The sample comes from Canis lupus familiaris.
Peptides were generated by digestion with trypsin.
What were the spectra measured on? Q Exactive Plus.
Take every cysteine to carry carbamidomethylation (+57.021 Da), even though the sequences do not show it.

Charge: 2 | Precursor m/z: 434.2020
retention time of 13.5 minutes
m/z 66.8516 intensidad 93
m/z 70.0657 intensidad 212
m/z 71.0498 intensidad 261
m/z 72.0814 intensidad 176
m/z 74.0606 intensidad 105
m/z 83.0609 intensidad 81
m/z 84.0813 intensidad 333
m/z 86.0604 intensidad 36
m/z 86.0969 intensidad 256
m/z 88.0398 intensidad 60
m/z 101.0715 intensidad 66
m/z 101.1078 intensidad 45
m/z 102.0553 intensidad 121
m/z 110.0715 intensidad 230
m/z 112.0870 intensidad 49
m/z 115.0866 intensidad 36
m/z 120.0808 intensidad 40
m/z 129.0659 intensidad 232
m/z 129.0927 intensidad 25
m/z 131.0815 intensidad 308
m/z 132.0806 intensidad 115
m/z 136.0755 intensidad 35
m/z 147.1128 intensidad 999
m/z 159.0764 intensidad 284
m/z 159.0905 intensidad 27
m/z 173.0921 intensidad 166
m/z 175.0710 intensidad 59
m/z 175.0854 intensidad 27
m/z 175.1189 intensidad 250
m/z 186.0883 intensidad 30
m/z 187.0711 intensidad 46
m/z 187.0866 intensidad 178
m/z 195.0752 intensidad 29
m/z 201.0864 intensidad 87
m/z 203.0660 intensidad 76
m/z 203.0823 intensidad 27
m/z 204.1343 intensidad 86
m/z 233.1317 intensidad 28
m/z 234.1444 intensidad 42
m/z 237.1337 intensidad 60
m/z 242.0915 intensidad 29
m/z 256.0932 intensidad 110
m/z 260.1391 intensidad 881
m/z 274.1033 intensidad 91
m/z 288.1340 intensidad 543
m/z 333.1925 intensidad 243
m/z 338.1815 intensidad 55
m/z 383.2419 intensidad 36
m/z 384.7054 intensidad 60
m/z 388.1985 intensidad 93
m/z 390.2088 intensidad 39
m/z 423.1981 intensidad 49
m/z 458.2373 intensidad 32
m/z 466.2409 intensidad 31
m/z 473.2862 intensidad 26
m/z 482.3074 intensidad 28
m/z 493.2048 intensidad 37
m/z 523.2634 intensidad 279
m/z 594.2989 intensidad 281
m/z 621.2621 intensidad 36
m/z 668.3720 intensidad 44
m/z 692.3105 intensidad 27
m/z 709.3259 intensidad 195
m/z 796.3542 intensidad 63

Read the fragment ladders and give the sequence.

Converting the precursor at m/z 434.2020 (2+) to neutral mass gives 866.389 Da.

Series: y; read from: C-terminus; start: water plus a proton (19.018):
y1 175.1189: +156.1011 = R
y2 338.1815: +163.0626 = Y
y3 466.2409: +128.0594 = Q
y4 523.2634: +57.0225 = G
y5 594.2989: +71.0355 = A
y6 709.3259: +115.0270 = D
y7 796.3542: +87.0283 = S
Remainder from the last y ion to MH+: 71.04 = A

Reading the b ions from the N-terminus, with a proton (1.007) as the start:
b2 159.0764: +158.0691 = a gap that may be A + S, or G + T (this step gives no order)
b3 274.1033: +115.0269 = D

Peptide match ASDAGQYR; calc. mass 866.388 Da.

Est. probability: 99%
Ion assignments: 88.04 [Imm-D], 101.07 [Imm-Q], 112.09 [Imm-R-NH3], 131.08 [a2+], 136.08 [Imm-Y], 159.08 [b2+], 175.12 [y1+], 256.09 [b3-H2O+], 274.10 [b3+], 338.18 [y2+], 466.24 [y3+], 523.26 [y4+], 594.30 [y5+], 709.33 [y6+], 796.35 [y7+]